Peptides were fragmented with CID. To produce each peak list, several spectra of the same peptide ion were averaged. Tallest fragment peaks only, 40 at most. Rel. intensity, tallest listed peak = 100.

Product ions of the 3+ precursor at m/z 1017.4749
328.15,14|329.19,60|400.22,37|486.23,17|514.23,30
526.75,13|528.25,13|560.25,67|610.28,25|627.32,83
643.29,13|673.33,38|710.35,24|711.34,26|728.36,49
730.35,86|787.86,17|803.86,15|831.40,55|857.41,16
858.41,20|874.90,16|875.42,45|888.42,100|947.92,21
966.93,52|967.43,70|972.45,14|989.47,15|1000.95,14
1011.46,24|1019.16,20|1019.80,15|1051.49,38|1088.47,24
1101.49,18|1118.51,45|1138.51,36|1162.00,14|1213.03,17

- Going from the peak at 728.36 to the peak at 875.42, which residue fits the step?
  gap=147.06; residue=phenylalanine (F); residue mass=147.07

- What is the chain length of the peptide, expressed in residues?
  Its length is 27 residues.

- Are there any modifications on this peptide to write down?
  Modified: yes (carbamidomethylation on C23).

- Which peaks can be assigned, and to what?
  y3 +PGR (329.19); y4 +A (400.22); y5 +C[Carbamidomethyl] (560.25); y6 +L (673.33); y7 +G (730.35); y8 +T (831.40); y9 +G (888.42); y10 +Y (1051.49); y11 +S (1138.51); y12^2 +F (643.29); y15^2 +FSS (803.86); y18^2 +PQT (966.93); y20^2 +NE (1088.47); y21^2 +F (1162.00); b3 +VNN (328.15); b4 +W (514.23); b5 +L (627.32); b6 +T (728.36); b7 +F (875.42); b8 +N (989.47); b9 +E (1118.51); b5-17 (610.28); b6-18 (710.35); b7-18 (857.41); b7-17 (858.41); b8-17 (972.45); a4 (486.23); prec-18^3 (1011.46); internal-NNWL (528.25); y18^2 13C (967.43)

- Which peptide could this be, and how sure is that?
  1. VNNWLTFNEPQTFSSFSYGTGLC[Carbamidomethyl]APGR (almost certain, 99%)